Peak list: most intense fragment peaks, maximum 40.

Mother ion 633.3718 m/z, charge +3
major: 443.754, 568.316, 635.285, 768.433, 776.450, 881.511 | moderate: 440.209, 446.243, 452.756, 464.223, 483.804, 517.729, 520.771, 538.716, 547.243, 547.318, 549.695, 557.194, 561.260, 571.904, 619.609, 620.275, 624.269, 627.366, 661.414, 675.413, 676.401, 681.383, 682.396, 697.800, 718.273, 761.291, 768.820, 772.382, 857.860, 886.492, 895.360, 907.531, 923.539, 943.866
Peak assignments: 675.413 y6 | 776.450 y7 | 452.756 y8^2 | 768.433 b7 | 881.511 b8 | 886.492 y8-H2O | 443.754 y8-H2O^2 | 627.366 prec-H2O^3
Match: SIKPINDIIQTSNIITK [fairly confident, 90%]
Modifications: none; Precursor error: +2.7 ppm; Matched intensity: 35%; Bonds covered: 5 of 16; Protein match: histidine kinase (SAMN05444388_110107, A0A1M5SRK9); Location: 187-203; Protein's organism: Flavobacterium johnsoniae; Observed mass: 1897.094 Da; Residues whose order the peaks leave open: S1-D7, S12-K17

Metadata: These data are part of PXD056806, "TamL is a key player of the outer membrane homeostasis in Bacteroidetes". The sample was prepared from Flavobacterium johnsoniae. The sample: medium: CYE medium. The peptides result from digestion with trypsin. The data come from timsTOF Pro.